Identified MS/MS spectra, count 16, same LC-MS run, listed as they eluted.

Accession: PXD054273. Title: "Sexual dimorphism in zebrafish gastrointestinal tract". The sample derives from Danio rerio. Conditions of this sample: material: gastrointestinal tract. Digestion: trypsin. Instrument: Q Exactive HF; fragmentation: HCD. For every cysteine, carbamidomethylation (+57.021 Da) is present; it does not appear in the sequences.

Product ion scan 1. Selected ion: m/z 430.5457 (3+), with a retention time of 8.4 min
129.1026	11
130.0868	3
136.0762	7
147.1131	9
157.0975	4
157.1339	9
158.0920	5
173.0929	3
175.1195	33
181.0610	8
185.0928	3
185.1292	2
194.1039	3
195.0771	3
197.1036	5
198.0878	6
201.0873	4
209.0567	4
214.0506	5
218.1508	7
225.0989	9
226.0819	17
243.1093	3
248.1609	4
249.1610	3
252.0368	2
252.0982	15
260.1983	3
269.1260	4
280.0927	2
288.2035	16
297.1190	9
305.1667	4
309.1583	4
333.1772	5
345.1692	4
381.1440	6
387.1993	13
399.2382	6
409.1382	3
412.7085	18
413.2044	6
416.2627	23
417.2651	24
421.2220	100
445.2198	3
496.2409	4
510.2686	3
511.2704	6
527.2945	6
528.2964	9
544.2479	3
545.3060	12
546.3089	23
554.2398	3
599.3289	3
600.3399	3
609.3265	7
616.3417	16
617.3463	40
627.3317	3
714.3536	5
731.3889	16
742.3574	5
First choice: AIESPAKDDDTK
Reliability: high, 90%
Lower-ranked matches: none in contention
Elemental formula: C53H88N14O23; Calculated mass: 1288.6147 Da; Matched intensity: 8%; Organism: Danio rerio
Assignments: y1+ = 147.1131, y2+ = 248.1609, y8++ = 445.2198, b2+ = 185.1292, y1-H2O+ = 129.1026, y1-NH3+ = 130.0868, y3-H2O++ = 173.0929, y10-H2O++ = 544.2479, a2+ = 157.1339

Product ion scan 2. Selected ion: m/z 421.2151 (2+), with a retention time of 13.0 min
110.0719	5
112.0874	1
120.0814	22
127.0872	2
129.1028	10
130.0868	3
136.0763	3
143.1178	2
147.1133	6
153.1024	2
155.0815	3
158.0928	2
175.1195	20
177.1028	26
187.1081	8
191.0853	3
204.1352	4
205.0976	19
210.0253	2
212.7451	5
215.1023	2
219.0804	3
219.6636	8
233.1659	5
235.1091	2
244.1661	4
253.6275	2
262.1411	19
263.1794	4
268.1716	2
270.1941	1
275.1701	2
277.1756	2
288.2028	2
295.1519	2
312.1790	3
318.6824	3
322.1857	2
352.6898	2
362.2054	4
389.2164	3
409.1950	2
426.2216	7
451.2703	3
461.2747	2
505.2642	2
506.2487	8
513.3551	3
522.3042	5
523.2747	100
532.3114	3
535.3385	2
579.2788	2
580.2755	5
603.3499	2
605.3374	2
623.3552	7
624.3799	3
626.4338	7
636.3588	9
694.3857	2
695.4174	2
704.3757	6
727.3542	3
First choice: M(ox)ATAYLR
Reliability: high, 90%
Lower-ranked matches: none in contention
Elemental formula: C36H60N10O11S; Calculated mass: 840.4164 Da; Matched intensity: 16%; Organism: Danio rerio
Assignments: y1+ = 175.1195, y2+ = 288.2028, y3+ = 451.2703, y4+ = 522.3042, y5+ = 623.3552, y5++ = 312.1790, y6+ = 694.3857, b2+ = 219.0804, y1-NH3+ = 158.0928, y2-H2O+ = 270.1941, y5-H2O+ = 605.3374, b2-CH4SO+ = 155.0815, a2+ = 191.0853, precursor-CH4SO++ = 389.2164, imm R-NH3 = 112.0874, imm Y = 136.0763

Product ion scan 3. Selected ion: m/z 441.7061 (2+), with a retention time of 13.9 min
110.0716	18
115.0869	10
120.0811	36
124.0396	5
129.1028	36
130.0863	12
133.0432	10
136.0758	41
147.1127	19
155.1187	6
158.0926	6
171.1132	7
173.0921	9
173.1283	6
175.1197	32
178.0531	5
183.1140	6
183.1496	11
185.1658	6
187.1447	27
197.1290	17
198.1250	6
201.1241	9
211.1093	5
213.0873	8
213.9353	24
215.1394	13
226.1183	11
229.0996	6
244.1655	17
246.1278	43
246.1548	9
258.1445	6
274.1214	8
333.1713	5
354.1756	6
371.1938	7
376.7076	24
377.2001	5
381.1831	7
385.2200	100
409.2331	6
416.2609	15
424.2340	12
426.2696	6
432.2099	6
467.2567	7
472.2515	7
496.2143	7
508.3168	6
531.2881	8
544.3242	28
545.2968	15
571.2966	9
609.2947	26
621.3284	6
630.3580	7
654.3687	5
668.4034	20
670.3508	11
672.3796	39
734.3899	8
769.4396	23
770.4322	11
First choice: CILDM(ox)SK
Reliability: high, 90%
Lower-ranked matches: none in contention
Elemental formula: C35H63N9O13S2; Calculated mass: 881.3987 Da; Matched intensity: 20%; Organism: Danio rerio
Assignments: y1+ = 147.1127, y3+ = 381.1831, y4+ = 496.2143, y5+ = 609.2947, b2+ = 274.1214, y1-H2O+ = 129.1028, y1-NH3+ = 130.0863, y4-CH4SO+ = 432.2099, y5-CH4SO+ = 545.2968, a1+ = 133.0432, a2+ = 246.1278

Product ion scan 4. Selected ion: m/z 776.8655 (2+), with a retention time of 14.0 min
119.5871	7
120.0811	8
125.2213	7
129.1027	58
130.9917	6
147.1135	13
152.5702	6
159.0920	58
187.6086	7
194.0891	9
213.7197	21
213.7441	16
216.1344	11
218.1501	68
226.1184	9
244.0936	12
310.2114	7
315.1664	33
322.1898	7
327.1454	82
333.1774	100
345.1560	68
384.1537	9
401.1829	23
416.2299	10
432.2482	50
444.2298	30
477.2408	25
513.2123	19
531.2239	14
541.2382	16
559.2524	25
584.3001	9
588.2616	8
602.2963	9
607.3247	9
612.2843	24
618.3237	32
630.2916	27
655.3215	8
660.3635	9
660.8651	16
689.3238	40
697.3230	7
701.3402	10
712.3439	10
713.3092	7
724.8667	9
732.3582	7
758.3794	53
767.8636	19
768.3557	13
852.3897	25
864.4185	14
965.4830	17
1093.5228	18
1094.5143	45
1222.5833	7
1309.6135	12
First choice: KDSEGALYPDGTSGR
Reliability: very high, 99%
Lower-ranked matches: none in contention
Elemental formula: C64H101N19O26; Calculated mass: 1551.7165 Da; Matched intensity: 18%; Organism: Danio rerio
Assignments: y5+ = 477.2408, y7+ = 689.3238, y8+ = 852.3897, y9+ = 965.4830, y11+ = 1093.5228, y12+ = 1222.5833, y13+ = 1309.6135, b6+ = 588.2616, b7+ = 701.3402, b8+ = 864.4185, b2-H2O+ = 226.1184, a2+ = 216.1344, precursor-H2O++ = 767.8636, precursor-NH3++ = 768.3557

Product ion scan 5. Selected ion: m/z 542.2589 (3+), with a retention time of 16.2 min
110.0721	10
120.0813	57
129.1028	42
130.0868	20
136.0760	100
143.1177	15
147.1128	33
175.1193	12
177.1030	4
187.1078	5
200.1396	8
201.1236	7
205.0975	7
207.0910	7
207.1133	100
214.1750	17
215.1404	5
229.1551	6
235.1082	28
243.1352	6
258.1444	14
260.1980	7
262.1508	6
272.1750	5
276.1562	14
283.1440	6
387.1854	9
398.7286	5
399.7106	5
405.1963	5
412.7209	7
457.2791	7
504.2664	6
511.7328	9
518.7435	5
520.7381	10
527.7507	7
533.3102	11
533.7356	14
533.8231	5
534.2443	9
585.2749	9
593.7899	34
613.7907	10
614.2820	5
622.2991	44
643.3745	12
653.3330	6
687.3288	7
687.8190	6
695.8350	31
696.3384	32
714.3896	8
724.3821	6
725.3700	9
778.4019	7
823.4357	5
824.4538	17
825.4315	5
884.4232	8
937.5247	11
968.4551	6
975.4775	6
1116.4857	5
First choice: AYFGPNNNDKVEEK
Reliability: very high, 99%
Lower-ranked matches: none in contention
Elemental formula: C71H105N19O25; Calculated mass: 1623.7529 Da; Matched intensity: 64%; Organism: Danio rerio
Assignments: y1+ = 147.1128, y2+ = 276.1562, y3+ = 405.1963, y4+ = 504.2664, y8+ = 975.4775, y10++ = 593.7899, y11++ = 622.2991, y12++ = 695.8350, b2+ = 235.1082, y1-H2O+ = 129.1028, y1-NH3+ = 130.0868, y2-H2O+ = 258.1444, y3-H2O+ = 387.1854, y10-NH3++ = 585.2749, y11-NH3++ = 613.7907, a2+ = 207.1133, FG-CO internal = 177.1030, FG internal = 205.0975, imm F = 120.0813, imm Y = 136.0760, y12++ isotope = 696.3384

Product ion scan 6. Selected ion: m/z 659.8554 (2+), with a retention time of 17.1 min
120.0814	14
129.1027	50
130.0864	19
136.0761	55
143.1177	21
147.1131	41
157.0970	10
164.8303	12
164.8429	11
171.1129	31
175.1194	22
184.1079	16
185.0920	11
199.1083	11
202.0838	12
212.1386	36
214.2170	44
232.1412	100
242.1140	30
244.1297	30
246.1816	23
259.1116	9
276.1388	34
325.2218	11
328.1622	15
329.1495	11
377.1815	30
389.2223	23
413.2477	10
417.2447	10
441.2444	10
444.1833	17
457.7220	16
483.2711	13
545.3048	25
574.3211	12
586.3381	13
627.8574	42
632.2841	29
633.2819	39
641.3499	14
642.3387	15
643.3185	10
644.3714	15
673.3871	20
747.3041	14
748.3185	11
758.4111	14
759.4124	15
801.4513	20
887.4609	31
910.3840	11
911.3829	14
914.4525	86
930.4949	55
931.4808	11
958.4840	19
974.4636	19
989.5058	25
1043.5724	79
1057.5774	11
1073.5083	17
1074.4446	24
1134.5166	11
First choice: M(ox)KLEQVNDVVK
Reliability: very high, 99%
Lower-ranked matches: none in contention
Elemental formula: C56H99N15O19S; Calculated mass: 1317.6962 Da; Matched intensity: 33%; Organism: Danio rerio
Assignments: y1+ = 147.1131, y2+ = 246.1816, y5+ = 574.3211, y6+ = 673.3871, y7+ = 801.4513, y8+ = 930.4949, y9+ = 1043.5724, y10++ = 586.3381, b2+ = 276.1388, b3+ = 389.2223, b8+ = 974.4636, y1-H2O+ = 129.1027, y1-NH3+ = 130.0864, b2-CH4SO+ = 212.1386, b2-NH3+ = 259.1116, b3-CH4SO+ = 325.2218, precursor-CH4SO++ = 627.8574

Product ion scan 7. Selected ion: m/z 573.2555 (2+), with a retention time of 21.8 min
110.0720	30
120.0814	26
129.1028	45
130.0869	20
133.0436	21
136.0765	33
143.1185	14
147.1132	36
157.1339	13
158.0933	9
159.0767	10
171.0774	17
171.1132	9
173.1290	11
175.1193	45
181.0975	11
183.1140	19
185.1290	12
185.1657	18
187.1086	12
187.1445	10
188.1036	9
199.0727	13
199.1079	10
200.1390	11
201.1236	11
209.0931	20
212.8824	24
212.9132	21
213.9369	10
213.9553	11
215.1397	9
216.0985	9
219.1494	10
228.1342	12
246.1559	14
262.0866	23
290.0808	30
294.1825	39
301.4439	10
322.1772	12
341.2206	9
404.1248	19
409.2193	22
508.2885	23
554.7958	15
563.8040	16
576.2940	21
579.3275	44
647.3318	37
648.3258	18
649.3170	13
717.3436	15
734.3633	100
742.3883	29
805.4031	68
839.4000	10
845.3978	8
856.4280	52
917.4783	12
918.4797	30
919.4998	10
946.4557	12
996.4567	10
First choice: CENYAVYAR
Reliability: very high, 99%
Lower-ranked matches: none in contention
Elemental formula: C49H72N14O16S; Calculated mass: 1144.4971 Da; Matched intensity: 28%; Organism: Danio rerio
Assignments: y1+ = 175.1193, y2+ = 246.1559, y3+ = 409.2193, y4+ = 508.2885, y5+ = 579.3275, y6+ = 742.3883, y7+ = 856.4280, b2+ = 290.0808, b3+ = 404.1248, y1-NH3+ = 158.0933, y7-NH3+ = 839.4000, a1+ = 133.0436, a2+ = 262.0866, imm Y = 136.0765

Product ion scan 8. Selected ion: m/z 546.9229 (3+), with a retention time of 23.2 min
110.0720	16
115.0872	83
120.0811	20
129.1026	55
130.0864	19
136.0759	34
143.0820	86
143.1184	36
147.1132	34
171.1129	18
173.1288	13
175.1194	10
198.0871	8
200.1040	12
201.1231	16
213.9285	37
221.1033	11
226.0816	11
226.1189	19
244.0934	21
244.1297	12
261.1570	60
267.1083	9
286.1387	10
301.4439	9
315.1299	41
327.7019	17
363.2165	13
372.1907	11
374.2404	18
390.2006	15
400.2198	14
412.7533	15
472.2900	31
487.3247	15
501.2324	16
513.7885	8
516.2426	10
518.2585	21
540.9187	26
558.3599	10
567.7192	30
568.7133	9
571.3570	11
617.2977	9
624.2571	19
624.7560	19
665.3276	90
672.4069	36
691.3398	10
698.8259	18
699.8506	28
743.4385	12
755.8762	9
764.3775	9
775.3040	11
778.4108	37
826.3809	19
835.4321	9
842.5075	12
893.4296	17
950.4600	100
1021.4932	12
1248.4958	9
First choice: QNYDRDCEALINK
Reliability: very high, 99%
Lower-ranked matches: none in contention
Elemental formula: C67H107N21O25S; Calculated mass: 1637.7468 Da; Matched intensity: 28%; Organism: Danio rerio
Assignments: y1+ = 147.1132, y2+ = 261.1570, y3+ = 374.2404, y4+ = 487.3247, y5+ = 558.3599, y10++ = 617.2977, y11++ = 698.8259, y1-H2O+ = 129.1026, y1-NH3+ = 130.0864, y2-NH3+ = 244.1297, b2-NH3+ = 226.0816, b6-NH3+ = 775.3040, b9-H2O++ = 567.7192, b10-NH3+ = 1248.4958, b10-H2O++ = 624.2571, b10-NH3++ = 624.7560, precursor-H2O+++ = 540.9187, imm Y = 136.0759
Likely also present: AAGDIFQENK [z=2] - b2+ = 143.0820, b3+ = 200.1040, b4+ = 315.1299, y3+ = 390.2006, y4+ = 518.2585, y5+ = 665.3276, y6+ = 778.4108, y8+ = 950.4600, y9+ = 1021.4932

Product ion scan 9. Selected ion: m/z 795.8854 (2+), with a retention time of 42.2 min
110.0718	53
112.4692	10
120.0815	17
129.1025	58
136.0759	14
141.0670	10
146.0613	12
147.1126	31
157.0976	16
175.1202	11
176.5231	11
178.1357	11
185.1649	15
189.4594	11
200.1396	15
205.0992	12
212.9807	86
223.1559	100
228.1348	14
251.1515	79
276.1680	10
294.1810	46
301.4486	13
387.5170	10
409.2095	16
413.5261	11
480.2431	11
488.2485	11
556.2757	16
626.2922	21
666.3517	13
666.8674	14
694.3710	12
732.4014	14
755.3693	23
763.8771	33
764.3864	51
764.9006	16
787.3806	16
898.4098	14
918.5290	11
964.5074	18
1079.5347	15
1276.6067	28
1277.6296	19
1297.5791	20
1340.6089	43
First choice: HINM(ox)DGTINVADFK
Reliability: very high, 99%
Lower-ranked matches: none in contention
Elemental formula: C68H107N19O23S; Calculated mass: 1589.7508 Da; Matched intensity: 57%; Organism: Danio rerio
Assignments: y1+ = 147.1126, y2+ = 294.1810, y3+ = 409.2095, y4+ = 480.2431, y9+ = 964.5074, y10+ = 1079.5347, y12+ = 1340.6089, b2+ = 251.1515, b8+ = 898.4098, b12+ = 1297.5791, y1-H2O+ = 129.1025, y2-H2O+ = 276.1680, y12-CH4SO+ = 1276.6067, a2+ = 223.1559, precursor-CH4SO++ = 763.8771, precursor-NH3++ = 787.3806, IN-CO internal = 200.1396, IN internal = 228.1348, imm H = 110.0718, imm F = 120.0815

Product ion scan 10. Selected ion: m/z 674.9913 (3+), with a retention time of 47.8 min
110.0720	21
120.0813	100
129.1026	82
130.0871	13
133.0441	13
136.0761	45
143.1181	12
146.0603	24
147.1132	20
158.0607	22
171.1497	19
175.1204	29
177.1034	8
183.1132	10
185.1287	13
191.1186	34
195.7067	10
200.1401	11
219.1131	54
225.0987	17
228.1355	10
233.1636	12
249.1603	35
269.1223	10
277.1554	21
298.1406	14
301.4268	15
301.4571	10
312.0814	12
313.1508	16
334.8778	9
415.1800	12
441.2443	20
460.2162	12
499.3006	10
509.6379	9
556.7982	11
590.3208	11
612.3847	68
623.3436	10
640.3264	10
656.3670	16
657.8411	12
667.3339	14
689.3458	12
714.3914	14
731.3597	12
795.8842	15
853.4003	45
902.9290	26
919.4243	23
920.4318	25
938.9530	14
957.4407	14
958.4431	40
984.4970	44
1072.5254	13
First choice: FAVDEEGYKPCDPQVIR
Reliability: very high, 99%
Lower-ranked matches: none in contention
Elemental formula: C89H135N23O29S; Calculated mass: 2021.9517 Da; Matched intensity: 44%; Organism: Danio rerio
Assignments: y1+ = 175.1204, y5+ = 612.3847, y8+ = 984.4970, y9++ = 556.7982, y12++ = 731.3597, y13++ = 795.8842, y14++ = 853.4003, y15++ = 902.9290, b2+ = 219.1131, y11-H2O++ = 657.8411, a2+ = 191.1186, QV-CO internal = 200.1401, QV internal = 228.1355, AVDE internal = 415.1800, imm F = 120.0813, imm C(cam) = 133.0441, imm Y = 136.0761

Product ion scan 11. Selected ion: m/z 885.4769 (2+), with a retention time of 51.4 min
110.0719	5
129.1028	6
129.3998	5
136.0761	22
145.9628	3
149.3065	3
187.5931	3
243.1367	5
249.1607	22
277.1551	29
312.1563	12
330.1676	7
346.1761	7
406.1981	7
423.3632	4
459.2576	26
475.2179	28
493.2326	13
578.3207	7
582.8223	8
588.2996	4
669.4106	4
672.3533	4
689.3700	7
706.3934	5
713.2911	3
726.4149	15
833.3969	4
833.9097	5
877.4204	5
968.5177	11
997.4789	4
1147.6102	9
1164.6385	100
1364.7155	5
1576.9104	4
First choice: YLESIPVNQGPLPSQK
Reliability: high, 90%
Lower-ranked matches: none in contention
Elemental formula: C80H128N20O25; Calculated mass: 1768.9359 Da; Matched intensity: 78%; Organism: Danio rerio
Assignments: y4+ = 459.2576, y7+ = 726.4149, y9+ = 968.5177, y11+ = 1164.6385, y11++ = 582.8223, b2+ = 277.1551, b3+ = 406.1981, b4+ = 493.2326, y1-H2O+ = 129.1028, y11-NH3+ = 1147.6102, b4-H2O+ = 475.2179, b5-H2O+ = 588.2996, a2+ = 249.1607, LE internal = 243.1367, LES-H2O internal = 312.1563, LES internal = 330.1676, imm Y = 136.0761

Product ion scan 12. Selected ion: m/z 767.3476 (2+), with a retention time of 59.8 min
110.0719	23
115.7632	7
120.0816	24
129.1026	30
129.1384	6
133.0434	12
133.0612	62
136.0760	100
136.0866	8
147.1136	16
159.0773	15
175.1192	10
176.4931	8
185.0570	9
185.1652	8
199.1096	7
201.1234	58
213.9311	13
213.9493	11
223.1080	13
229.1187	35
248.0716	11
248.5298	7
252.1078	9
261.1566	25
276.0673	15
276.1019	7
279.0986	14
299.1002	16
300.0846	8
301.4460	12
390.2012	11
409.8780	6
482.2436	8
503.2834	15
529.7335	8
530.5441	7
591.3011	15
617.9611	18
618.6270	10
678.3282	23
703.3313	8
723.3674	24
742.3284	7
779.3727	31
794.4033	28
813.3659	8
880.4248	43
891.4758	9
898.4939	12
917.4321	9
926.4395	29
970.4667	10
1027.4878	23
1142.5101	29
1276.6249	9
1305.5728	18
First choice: DIYDFTTSGCGGLK
Reliability: very high, 99%
Lower-ranked matches: none in contention
Elemental formula: C66H100N16O24S; Calculated mass: 1532.6817 Da; Matched intensity: 46%; Organism: Danio rerio
Assignments: y1+ = 147.1136, y6+ = 591.3011, y7+ = 678.3282, y8+ = 779.3727, y9+ = 880.4248, y10+ = 1027.4878, y11+ = 1142.5101, y12+ = 1305.5728, b2+ = 229.1187, y1-H2O+ = 129.1026, a2+ = 201.1234, YD internal = 279.0986, imm F = 120.0816, imm C(cam) = 133.0434, imm Y = 136.0760

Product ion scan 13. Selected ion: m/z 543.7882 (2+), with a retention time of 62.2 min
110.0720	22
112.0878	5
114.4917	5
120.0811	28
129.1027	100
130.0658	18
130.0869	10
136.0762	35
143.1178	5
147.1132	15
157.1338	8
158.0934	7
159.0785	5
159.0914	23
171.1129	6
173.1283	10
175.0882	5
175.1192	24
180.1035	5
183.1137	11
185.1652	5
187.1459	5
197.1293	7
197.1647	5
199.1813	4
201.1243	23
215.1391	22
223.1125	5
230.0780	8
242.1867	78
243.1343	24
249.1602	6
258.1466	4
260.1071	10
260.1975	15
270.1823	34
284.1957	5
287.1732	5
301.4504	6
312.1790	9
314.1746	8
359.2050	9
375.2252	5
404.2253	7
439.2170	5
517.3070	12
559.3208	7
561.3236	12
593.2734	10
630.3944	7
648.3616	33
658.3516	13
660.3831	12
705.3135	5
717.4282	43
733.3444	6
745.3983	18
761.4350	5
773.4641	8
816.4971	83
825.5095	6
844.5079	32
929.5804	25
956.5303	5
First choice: (pyro)-QVDLSSVDLK
Reliability: high, 90%
Lower-ranked matches: none in contention
Elemental formula: C47H79N11O18; Calculated mass: 1085.5605 Da; Matched intensity: 29%; Organism: Danio rerio
Assignments: y1+ = 147.1132, y2+ = 260.1975, y3+ = 375.2252, y5+ = 561.3236, y6+ = 648.3616, y7+ = 761.4350, b4+ = 439.2170, y1-H2O+ = 129.1027, y1-NH3+ = 130.0869, y2-H2O+ = 242.1867, a2+ = 183.1137

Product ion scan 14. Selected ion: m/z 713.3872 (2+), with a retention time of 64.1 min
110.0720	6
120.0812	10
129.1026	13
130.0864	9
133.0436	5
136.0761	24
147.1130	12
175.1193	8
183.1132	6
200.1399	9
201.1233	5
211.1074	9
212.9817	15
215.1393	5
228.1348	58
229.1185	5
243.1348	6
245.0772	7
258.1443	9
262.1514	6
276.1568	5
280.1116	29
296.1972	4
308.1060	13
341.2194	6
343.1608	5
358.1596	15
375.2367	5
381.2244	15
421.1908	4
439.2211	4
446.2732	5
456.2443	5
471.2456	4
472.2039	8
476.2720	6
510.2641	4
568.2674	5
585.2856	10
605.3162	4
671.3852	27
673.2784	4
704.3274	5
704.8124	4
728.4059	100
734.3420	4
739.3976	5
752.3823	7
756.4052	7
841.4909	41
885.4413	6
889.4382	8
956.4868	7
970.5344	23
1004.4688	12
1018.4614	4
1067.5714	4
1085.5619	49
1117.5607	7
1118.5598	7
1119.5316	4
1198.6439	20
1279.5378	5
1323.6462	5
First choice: LNIDEIGPQALSR
Reliability: very high, 99%
Lower-ranked matches: none in contention
Elemental formula: C61H104N18O21; Calculated mass: 1424.7623 Da; Matched intensity: 61%
Assignments: y1+ = 175.1193, y2+ = 262.1514, y3+ = 375.2367, y4+ = 446.2732, y6+ = 671.3852, y7+ = 728.4059, y8+ = 841.4909, y9+ = 970.5344, y10+ = 1085.5619, y11+ = 1198.6439, b2+ = 228.1348, b3+ = 341.2194, b4+ = 456.2443, b5+ = 585.2856, b2-NH3+ = 211.1074, b4-NH3+ = 439.2211, b5-NH3+ = 568.2674, a2+ = 200.1399, LS-H2O internal = 183.1132, LS internal = 201.1233, EI-CO internal = 215.1393, ID internal = 229.1185, EI internal = 243.1348, DE internal = 245.0772, NID internal = 343.1608, IDE internal = 358.1596, IDEI internal = 471.2456, NIDE internal = 472.2039
Likely also present: CFLDHFESLEK [z=2] - y1+ = 147.1130, y2+ = 276.1568, b2+ = 308.1060, b3+ = 421.1908, y4+ = 476.2720, y5+ = 605.3162, b5+ = 673.2784, y6+ = 752.3823, y7+ = 889.4382, y8+ = 1004.4688, y9+ = 1117.5607

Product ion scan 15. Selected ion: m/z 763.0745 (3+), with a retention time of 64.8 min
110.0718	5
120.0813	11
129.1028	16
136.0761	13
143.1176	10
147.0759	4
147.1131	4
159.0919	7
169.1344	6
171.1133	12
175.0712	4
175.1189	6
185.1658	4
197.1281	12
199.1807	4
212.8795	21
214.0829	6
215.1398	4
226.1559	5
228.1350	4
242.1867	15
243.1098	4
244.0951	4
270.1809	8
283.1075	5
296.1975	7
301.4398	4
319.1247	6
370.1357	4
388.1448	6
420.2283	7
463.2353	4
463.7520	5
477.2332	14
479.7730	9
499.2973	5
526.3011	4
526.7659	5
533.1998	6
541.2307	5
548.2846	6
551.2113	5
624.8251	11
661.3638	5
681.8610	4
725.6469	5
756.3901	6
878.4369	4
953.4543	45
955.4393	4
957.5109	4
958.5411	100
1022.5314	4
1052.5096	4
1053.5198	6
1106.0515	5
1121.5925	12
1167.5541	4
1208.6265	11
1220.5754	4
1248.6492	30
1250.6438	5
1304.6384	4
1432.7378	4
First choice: VAETLNQVALPVVPYETCKR
Reliability: high, 90%
Lower-ranked matches: none in contention
Elemental formula: C101H167N27O31S; Calculated mass: 2286.2042 Da; Matched intensity: 28%; Organism: Danio rerio
Assignments: y1+ = 175.1189, y7+ = 953.4543, y7++ = 477.2332, y8+ = 1052.5096, y8++ = 526.7659, y10+ = 1248.6492, y10++ = 624.8251, b2+ = 171.1133, b7+ = 756.3901, a2+ = 143.1176, PVV internal = 296.1975, imm Y = 136.0761
Likely also present: SSGSSYPSLLQCLK [z=2] - y1+ = 147.1131, b2+ = 175.0712, b4+ = 319.1247, y3+ = 420.2283, y4+ = 548.2846, y8+ = 958.5411

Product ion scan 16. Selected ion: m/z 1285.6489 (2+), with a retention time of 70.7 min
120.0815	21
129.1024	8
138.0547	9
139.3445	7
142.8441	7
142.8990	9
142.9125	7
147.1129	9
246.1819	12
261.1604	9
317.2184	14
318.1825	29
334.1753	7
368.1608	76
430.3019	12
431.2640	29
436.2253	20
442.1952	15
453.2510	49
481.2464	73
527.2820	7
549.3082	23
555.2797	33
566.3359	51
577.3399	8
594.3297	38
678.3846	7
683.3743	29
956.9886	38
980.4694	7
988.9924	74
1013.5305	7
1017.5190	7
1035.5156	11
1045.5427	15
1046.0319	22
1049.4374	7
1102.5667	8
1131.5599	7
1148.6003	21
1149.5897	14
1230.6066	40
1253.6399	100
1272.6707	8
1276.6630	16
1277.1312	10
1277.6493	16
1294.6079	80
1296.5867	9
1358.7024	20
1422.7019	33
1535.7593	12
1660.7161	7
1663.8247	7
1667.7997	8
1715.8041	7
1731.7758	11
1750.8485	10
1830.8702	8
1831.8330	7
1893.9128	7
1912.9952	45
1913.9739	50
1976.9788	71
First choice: YGFLLPESQIKPTCEETM(ox)LAVK
Reliability: very high, 99%
Lower-ranked matches: none in contention
Elemental formula: C115H184N26O36S2; Calculated mass: 2569.2808 Da; Matched intensity: 69%; Organism: Danio rerio
Assignments: y1+ = 147.1129, y2+ = 246.1819, y3+ = 317.2184, y4+ = 430.3019, y5+ = 577.3399, y6+ = 678.3846, y11+ = 1294.6079, y12+ = 1422.7019, y14+ = 1663.8247, y15+ = 1750.8485, y17+ = 1976.9788, y17++ = 988.9924, y18++ = 1045.5427, b3+ = 368.1608, b4+ = 481.2464, b5+ = 594.3297, b9+ = 1035.5156, b10+ = 1148.6003, y1-H2O+ = 129.1024, y11-CH4SO+ = 1230.6066, y12-CH4SO+ = 1358.7024, y17-CH4SO++ = 956.9886, y17-NH3++ = 980.4694, y18-CH4SO++ = 1013.5305, b9-H2O+ = 1017.5190, b10-NH3+ = 1131.5599, a4+ = 453.2510, a5+ = 566.3359, precursor-H2O++ = 1276.6630, precursor-NH3++ = 1277.1312, FL internal = 261.1604, GFL internal = 318.1825, GFLL internal = 431.2640, PESQ internal = 442.1952, PESQI internal = 555.2797, PESQIK internal = 683.3743, imm F = 120.0815